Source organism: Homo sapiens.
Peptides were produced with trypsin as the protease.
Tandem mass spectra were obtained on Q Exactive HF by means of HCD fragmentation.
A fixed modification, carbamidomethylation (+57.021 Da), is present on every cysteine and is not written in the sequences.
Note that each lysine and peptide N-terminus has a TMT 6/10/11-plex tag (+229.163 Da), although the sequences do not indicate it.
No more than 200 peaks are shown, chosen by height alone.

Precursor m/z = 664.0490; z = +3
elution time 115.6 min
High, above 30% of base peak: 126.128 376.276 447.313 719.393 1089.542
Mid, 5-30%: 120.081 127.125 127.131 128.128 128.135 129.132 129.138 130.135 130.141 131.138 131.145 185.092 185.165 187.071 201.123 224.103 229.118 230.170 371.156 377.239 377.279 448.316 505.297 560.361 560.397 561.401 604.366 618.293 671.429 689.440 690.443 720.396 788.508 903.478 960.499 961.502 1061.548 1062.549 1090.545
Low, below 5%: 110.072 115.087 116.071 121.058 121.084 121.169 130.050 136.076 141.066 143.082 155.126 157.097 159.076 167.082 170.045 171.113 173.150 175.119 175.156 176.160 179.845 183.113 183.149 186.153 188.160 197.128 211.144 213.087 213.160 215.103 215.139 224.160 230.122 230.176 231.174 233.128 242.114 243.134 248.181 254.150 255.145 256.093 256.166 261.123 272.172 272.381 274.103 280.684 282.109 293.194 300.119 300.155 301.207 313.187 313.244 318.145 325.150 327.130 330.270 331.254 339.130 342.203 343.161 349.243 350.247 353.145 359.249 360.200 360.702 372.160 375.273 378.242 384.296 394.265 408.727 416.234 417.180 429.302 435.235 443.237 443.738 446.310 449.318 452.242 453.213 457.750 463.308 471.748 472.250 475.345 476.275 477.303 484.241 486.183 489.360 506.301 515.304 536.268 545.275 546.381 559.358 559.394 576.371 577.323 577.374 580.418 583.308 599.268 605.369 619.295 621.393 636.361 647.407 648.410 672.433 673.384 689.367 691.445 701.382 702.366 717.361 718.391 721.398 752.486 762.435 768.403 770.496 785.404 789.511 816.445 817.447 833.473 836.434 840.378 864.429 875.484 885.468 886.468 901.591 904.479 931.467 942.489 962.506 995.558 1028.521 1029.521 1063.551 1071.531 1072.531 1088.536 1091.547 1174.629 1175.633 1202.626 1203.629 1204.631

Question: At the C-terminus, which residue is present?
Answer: Lysine, written K.

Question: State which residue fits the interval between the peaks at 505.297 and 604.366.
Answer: The residue mass of valine (V) is 99.068, which matches the gap of 99.069.

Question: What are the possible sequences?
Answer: FQVDPSGEIVELAK (high)

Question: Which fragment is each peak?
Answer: imm. F 120.081; imm. F iso1 121.084; tag reporter 126.128; tag reporter 127.125; tag reporter 127.131; tag reporter 128.128; tag reporter 128.135; tag reporter 129.132; tag reporter 129.138; tag reporter 130.135; tag reporter 130.141; tag reporter 131.138; tag reporter 131.145; internal PS-CO 157.097; internal GE-CO 159.076; internal PS-H2O 167.082; internal PS 185.092; internal IV-CO 185.165; internal GE 187.071; internal VE-CO 201.123; internal DP 213.087; internal IV 213.160; internal VD 215.103; internal EI-CO 215.139; internal PSG-H2O 224.103; y2 2+ 224.160; internal VE 229.118; internal VE iso1 230.122; cleaved tag 230.170; cleaved tag iso1 231.174; internal PSG 242.114; internal EI 243.134; internal SGE-H2O 256.093; internal SGE 274.103; internal DPS-H2O 282.109; internal DPS 300.119; internal GEI 300.155; internal EIV 342.203; internal QVD 343.161; a1 349.243; a1 iso1 350.247; y1-NH3 359.249; internal PSGE 371.156; internal PSGE iso1 372.160; y1 376.276; b1 377.239; y1 iso1 377.279; b1 iso1 378.242; y2-H2O 429.302; y2 447.313; y2 iso1 448.316; y2 iso2 449.318; a2 477.303; internal PSGEI 484.241; b2 505.297; b2 iso1 506.301; y3 560.397; y3 iso1 561.401; a3 576.371; a3 iso1 577.374; internal PSGEIV 583.308; b3 604.366; b3 iso1 605.369; y4-H2O 671.429; y4-H2O iso1 672.433; y4 689.440; y4 iso1 690.443; y4 iso2 691.445; b4-H2O 701.382; b4-NH3 702.366; b4 719.393; b4 iso1 720.396; b4 iso2 721.398; y5-H2O 770.496; y5 788.508; y5 iso1 789.511; b5 816.445; b5 iso1 817.447; a6 875.484; b6-H2O 885.468; b6-H2O iso1 886.468; y6 901.591; b6 903.478; b6 iso1 904.479; b7-H2O 942.489; b7 960.499; b7 iso1 961.502; b7 iso2 962.506; a8 1061.548; a8 iso1 1062.549; a8 iso2 1063.551; b8-H2O 1071.531; b8-H2O iso1 1072.531; b8 1089.542; b8 iso1 1090.545; b8 iso2 1091.547; a9 1174.629; a9 iso1 1175.633; b9 1202.626; b9 iso1 1203.629; b9 iso2 1204.631